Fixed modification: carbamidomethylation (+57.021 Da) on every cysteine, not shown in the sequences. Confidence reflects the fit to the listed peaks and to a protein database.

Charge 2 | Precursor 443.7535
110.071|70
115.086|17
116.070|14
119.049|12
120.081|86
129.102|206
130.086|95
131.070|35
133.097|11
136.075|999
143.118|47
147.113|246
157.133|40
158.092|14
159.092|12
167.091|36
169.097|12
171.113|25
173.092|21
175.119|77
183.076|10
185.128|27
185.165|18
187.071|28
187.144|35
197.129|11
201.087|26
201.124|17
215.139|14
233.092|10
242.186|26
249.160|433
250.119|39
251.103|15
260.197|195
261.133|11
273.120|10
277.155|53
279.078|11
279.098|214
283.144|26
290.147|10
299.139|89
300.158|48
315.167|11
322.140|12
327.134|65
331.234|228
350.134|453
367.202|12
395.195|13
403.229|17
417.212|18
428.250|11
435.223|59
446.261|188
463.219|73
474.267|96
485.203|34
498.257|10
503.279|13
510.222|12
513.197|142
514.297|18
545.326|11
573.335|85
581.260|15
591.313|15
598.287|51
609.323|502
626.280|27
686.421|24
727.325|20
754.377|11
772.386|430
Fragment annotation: 175.119 y1 +R, 290.147 y2 +D, 403.229 y3 +L, 474.267 y4 +A, 573.335 y5 +V, 686.421 y6 +I, 201.087 b2 +EA, 158.092 y1-NH3, 273.120 y2-NH3, 183.076 b2-H2O, 173.092 a2
Proposed peptide: EAIVALDR
Confidence: 0.90
Chemical formula: C38H67N11O13
Error: +0.5 ppm
Explained intensity: 6%
Cleavages seen: 6 of 7
Precursor neutral mass: 885.492 Da
Order taken from the database: E1-A2

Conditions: Enzyme: trypsin. The peptide ions were fragmented by HCD; the mass spectrometer was Orbitrap Exploris 480.